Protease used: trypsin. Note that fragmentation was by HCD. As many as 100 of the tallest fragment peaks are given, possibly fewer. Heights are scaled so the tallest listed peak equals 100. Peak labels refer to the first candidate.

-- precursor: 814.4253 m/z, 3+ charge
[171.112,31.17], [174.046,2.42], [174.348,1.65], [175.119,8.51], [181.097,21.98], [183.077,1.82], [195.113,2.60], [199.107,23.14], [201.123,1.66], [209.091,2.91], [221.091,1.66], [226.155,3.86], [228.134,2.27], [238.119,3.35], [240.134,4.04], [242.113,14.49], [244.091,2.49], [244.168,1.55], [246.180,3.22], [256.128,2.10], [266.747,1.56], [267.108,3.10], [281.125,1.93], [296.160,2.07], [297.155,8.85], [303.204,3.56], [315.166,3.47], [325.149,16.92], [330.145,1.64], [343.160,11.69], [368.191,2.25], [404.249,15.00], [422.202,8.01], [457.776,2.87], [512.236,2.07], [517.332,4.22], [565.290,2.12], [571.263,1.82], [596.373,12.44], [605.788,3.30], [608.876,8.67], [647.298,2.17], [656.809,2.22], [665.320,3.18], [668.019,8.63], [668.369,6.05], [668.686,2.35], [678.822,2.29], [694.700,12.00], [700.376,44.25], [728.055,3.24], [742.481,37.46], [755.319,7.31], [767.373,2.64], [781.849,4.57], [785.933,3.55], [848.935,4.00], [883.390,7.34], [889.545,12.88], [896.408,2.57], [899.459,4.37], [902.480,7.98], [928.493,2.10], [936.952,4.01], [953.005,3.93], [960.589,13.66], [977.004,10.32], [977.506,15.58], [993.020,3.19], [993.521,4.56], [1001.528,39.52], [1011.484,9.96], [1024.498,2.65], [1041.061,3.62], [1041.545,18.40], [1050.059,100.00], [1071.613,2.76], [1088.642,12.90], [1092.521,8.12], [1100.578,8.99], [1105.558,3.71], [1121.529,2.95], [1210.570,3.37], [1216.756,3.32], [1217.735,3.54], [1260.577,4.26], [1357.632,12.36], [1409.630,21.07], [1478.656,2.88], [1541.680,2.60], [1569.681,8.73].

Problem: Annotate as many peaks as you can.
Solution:
y2 +VK: 246.180
y3 +G: 303.204
y4 +T: 404.249
y5 +L: 517.332
y7 +PK: 742.481
y8 +F: 889.545
y9 +A: 960.589
y10 +Q: 1088.642
y11++ +K: 608.876
y16++: 902.480
y17++ +T: 953.005
y18++ +P: 1001.528
y19++ +P: 1050.059
y20++ +T: 1100.578
b3 +SGP: 242.113
b4 +T: 343.160
y10-NH3: 1071.613
y14-NH3++: 785.933
y18-NH3++: 993.020
y19-H2O++: 1041.061
y19-NH3++: 1041.545
b4-H2O: 325.149
b5-H2O: 422.202
a4: 315.166
internal PT-CO: 171.112
internal PT-H2O: 181.097
internal PP: 195.113
internal PT: 199.107
internal PK: 226.155
internal GPT-H2O: 238.119
internal EN: 244.091
internal GPT: 256.128
internal PTP: 296.160
internal PPTSE: 512.236
internal PKLTGV: 596.373
y18-NH3++ iso1: 993.521

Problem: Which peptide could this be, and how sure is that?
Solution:
- SGPTPPTSENEQKQAFPKLTGVK	0.99

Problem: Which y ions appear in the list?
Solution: y2, y3, y4, y5, y7, y8, y9, y10, y11, y16, y17, y18, y19 and y20.

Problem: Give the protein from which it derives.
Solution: FYN-binding protein 1 (FYB1, O15117), residues 155 to 177.